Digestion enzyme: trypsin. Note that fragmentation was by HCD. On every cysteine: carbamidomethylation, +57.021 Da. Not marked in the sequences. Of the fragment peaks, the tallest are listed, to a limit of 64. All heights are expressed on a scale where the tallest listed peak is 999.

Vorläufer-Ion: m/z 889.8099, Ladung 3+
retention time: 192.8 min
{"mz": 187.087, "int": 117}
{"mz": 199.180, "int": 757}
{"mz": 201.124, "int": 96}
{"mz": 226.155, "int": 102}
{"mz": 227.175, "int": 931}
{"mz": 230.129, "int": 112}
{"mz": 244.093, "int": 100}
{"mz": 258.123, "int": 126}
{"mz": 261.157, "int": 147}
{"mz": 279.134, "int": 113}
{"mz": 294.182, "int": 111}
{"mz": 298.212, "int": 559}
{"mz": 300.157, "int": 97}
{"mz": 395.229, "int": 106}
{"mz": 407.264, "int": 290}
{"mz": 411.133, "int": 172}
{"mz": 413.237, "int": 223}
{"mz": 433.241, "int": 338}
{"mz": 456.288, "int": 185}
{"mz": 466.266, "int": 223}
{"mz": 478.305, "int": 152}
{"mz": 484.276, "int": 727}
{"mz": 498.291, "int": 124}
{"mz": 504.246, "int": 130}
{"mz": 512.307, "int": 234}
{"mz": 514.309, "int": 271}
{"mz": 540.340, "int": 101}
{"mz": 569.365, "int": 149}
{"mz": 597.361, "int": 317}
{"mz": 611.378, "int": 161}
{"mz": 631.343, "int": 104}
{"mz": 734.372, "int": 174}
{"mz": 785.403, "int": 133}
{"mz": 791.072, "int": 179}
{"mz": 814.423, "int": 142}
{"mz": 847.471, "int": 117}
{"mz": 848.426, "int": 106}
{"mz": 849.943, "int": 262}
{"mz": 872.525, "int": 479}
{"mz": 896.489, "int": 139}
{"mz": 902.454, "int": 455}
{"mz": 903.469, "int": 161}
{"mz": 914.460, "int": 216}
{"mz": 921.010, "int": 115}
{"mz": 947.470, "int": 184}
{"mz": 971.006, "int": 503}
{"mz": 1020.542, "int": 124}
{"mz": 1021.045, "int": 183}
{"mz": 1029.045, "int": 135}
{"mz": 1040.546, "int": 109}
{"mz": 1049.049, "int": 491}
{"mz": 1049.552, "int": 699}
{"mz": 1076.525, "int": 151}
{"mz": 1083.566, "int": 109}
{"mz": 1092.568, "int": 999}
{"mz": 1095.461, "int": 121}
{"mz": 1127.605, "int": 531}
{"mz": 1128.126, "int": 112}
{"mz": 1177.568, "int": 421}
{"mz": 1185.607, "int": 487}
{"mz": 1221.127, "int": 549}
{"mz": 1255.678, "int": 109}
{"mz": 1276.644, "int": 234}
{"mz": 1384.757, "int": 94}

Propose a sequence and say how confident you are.
LLAWSGVLEWQEKPKPASVDANTK
Probability correct: 99%

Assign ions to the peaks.
ion	m/z
a2	199.180
internal KP	226.155
b2	227.175
internal AW-CO	230.129
internal AW	258.123
b3	298.212
y4	433.241
y7	734.372
y22³⁺	814.423
y15²⁺	849.943
y9	902.454
y16²⁺	914.460
y17²⁺	971.006
y18²⁺	1020.542
y18²⁺ M+1	1021.045
y19-NH3²⁺	1040.546
y19²⁺	1049.049
y19²⁺ M+1	1049.552
y20-H2O²⁺	1083.566
y20²⁺	1092.568
y11	1127.605
y21²⁺	1185.607
y22²⁺	1221.127